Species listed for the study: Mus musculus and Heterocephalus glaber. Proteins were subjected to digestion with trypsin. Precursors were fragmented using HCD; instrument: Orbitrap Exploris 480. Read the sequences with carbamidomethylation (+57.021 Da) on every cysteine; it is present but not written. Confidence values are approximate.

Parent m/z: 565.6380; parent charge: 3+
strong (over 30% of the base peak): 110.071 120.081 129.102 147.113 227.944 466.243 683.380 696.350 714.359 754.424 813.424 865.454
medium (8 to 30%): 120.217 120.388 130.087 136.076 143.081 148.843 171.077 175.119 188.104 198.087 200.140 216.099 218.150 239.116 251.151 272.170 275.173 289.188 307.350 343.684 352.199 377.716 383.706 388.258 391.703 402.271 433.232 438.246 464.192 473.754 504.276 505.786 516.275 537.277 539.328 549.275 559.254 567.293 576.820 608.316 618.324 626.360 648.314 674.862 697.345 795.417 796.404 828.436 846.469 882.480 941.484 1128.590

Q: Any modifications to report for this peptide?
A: None to report.

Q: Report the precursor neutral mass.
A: 1693.892 Da, from (m/z − 1.00728) × 3.

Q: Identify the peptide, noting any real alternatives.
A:
- NTIHTFVQAGSHLAAK [0.99]

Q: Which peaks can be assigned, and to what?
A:
| m/z | ion |
|---|---|
| 110.07 | imm. H |
| 120.08 | imm. F |
| 129.10 | y1-H2O |
| 130.09 | y1-NH3 |
| 143.08 | internal-AA |
| 147.11 | y1 |
| 188.10 | a2 |
| 198.09 | b2-H2O |
| 200.14 | y2-H2O |
| 216.10 | b2 |
| 218.15 | y2 |
| 239.12 | internal-HT |
| 251.15 | internal-IH |
| 289.19 | y3 |
| 352.20 | internal-TIH |
| 377.72 | y8^2 |
| 402.27 | y4 |
| 433.23 | y9-NH3^2 |
| 438.25 | a4 |
| 466.24 | b4 |
| 539.33 | y5 |
| 549.28 | b5-H2O |
| 567.29 | b5 |
| 626.36 | y6 |
| 674.86 | y13-H2O^2 |
| 683.38 | y7 |
| 696.35 | b6-H2O |
| 714.36 | b6 |
| 754.42 | y8 |
| 795.42 | b7-H2O |
| 796.40 | b7-NH3 |
| 813.42 | b7 |
| 865.45 | y9-NH3 |
| 882.48 | y9 |
| 941.48 | b8 |